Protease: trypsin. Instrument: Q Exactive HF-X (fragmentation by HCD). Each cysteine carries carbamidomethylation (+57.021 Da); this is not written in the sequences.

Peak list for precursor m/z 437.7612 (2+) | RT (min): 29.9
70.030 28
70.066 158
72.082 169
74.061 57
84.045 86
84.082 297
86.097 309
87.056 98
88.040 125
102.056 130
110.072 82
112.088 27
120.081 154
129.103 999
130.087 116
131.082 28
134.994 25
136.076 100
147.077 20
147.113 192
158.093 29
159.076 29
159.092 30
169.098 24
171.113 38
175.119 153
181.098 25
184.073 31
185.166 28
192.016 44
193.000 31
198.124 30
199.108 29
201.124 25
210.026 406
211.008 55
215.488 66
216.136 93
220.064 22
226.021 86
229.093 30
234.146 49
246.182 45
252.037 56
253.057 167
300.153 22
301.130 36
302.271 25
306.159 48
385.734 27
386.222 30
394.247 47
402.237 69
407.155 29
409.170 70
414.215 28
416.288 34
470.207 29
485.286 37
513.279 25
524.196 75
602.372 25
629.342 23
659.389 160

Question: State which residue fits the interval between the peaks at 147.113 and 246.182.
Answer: With a residue mass of 99.068, valine (V) matches the gap of 99.069.

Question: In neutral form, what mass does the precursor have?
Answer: M = (m/z − 1.00728) × 2 = 873.508 Da.

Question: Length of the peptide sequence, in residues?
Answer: 8 residues.

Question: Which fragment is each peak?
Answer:
y1-H2O 129.10
imm. L/I 86.10
imm. K-NH3 84.08
y1 147.11
imm. V 72.08
y6 659.39
y1-NH3 130.09
b2 216.14
y7^2 394.25
y2 246.18
internal-GWG 301.13
y4 416.29
b2-H2O 198.12
imm. W 159.09
b2-NH3 199.11
internal-GWGL 414.22
y7-NH3^2 385.73
y5 602.37
b6 629.34

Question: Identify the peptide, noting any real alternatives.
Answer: SKGWGLVK
Probability: 99%

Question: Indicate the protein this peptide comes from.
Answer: RRM domain-containing protein (Esi_0283_0009, D8LK87), residues 324 to 331.

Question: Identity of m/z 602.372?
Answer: The identity of the m/z 602.372 peak is y5: the last 5 residues (WGLVK), charge 1+.